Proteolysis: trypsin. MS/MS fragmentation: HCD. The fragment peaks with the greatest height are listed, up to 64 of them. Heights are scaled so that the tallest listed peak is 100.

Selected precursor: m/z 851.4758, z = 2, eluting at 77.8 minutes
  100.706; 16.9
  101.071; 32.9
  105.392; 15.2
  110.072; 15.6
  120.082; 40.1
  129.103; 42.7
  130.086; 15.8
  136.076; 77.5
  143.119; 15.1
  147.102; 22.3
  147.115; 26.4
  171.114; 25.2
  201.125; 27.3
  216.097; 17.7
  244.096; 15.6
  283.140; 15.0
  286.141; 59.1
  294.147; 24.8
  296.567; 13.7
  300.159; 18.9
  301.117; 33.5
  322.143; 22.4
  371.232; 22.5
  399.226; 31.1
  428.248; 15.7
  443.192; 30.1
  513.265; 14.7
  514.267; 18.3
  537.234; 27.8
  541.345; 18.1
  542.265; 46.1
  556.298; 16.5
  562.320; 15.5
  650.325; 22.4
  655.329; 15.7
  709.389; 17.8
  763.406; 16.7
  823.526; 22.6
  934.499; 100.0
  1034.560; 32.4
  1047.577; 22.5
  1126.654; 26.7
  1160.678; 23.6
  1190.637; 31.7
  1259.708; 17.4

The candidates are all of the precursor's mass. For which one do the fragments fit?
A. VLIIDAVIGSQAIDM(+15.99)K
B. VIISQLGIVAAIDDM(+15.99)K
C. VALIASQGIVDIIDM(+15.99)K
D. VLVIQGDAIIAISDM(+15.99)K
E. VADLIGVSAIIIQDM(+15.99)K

E

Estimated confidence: 90%
Labelled peaks:
b3	286.141
y1-H2O	129.103
Imm-Q	101.071
y9	1034.560
y11	1190.637
b4	399.226
y4	537.234
y11-CH4SO	1126.654
y1	147.115
b2	171.114
y2	294.147
a4	371.232
y5	650.325
ADL internal	300.159
y6	763.406
y1-NH3	130.086
a2	143.119